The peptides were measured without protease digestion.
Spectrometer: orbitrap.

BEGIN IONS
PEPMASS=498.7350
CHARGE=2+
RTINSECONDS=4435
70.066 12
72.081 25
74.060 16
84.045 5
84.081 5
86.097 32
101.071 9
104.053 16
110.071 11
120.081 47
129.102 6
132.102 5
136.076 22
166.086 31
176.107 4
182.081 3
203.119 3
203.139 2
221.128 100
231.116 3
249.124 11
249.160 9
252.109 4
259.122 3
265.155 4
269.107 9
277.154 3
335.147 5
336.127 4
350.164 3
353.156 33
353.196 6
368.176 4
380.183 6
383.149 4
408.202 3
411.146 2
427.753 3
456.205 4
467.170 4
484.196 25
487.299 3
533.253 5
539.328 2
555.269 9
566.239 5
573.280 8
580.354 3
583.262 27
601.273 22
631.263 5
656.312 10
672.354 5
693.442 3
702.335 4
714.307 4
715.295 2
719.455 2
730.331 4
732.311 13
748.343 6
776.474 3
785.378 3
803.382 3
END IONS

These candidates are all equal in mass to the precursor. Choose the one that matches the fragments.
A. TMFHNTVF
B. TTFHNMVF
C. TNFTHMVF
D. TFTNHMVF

D

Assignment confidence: 98%
Explained peaks: 166.086 is y1 | 265.155 is y2 | 533.253 is y4 | 748.343 is y6 | 249.124 is b2 | 601.273 is b5 | 732.311 is b6 | 730.331 is y6-H2O | 231.116 is b2-H2O | 583.262 is b5-H2O | 714.307 is b6-H2O | 74.060 is a1 | 221.128 is a2 | 573.280 is a5 | 252.109 is int NH | 269.107 is int HM | 335.147 is int TNH-H2O | 353.156 is int TNH | 368.176 is int HMV | 383.149 is int NHM | 484.196 is int TNHM | 72.081 is immonium V | 104.053 is immonium M | 110.071 is immonium H | 120.081 is immonium F